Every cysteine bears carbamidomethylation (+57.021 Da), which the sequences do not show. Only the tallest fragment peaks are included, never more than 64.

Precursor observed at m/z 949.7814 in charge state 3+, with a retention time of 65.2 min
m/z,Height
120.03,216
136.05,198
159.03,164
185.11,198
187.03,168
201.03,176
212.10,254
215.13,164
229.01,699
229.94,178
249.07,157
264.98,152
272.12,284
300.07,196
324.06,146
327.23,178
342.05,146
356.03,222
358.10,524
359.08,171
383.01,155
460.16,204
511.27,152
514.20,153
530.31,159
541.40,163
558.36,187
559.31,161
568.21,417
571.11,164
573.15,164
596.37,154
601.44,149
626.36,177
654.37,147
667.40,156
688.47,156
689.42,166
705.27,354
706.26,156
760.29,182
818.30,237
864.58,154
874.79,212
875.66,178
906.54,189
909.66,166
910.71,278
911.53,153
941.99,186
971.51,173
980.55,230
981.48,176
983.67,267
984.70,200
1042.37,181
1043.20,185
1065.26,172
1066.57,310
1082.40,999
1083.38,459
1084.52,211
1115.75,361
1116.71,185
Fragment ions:
356.03 y3 +NSK(+8.01)
568.21 y5 +PD
705.27 y6 +H
760.29 y14^2+
818.30 y15^2+ +D
983.67 y18^2+ +FAI
1065.26 y19^2+ +Y
1115.75 y20^2+ +T
229.01 b2 +NN
358.10 b3 +E
971.51 b17^2+
1082.40 b9-H2O
201.03 a2
120.03 Imm-F
136.05 Imm-Y
359.08 b3 iso1
706.26 y6 iso1
1083.38 b9-H2O iso1
Likeliest peptide: NNEFLTYFAIDSQGDLLSNHPDNSK(+8.01) (secure, 99%)
Modifications: a heavy SILAC label on K25 | Molecular formula: C118[13C]6H183N31[15N]2O44 | Calculated mass: 2846.3239 Da | Precursor mass error: -0.5 ppm | Intensity explained: 42% | From protein: Methylenetetrahydrofolate reductase 2 (MET13, P53128) | Location: 490-514 | Measured neutral mass: 2846.322 Da

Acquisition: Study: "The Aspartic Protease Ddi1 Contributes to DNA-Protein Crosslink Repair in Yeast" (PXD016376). Sample origin: Saccharomyces cerevisiae. The study asks whether the conserved aspartic protease Ddi1 helps repair DNA-protein crosslinks in budding yeast. Chromatin from yeast lacking WSS1 and DDI1, complemented with either wild-type DDI1 or the protease-dead ddi1-D220A and treated with hydroxyurea, was compared by SILAC proteomics. Chromatin pellets in 8 M urea, reduced/alkylated, Benzonase plus LysC then trypsin digestion, C18 desalting; 50 cm C18 nano-LC (nLC1000) on Orbitrap Fusion, HCD/EThcD fragmentation, ion-trap MS/MS, SILAC quantification. Sample details: material: chromatin fraction. The digesting enzyme was trypsin. MS2 spectra: HCD, acquired on Orbitrap Fusion. MS2 resolution: low (0.5 m/z tolerance).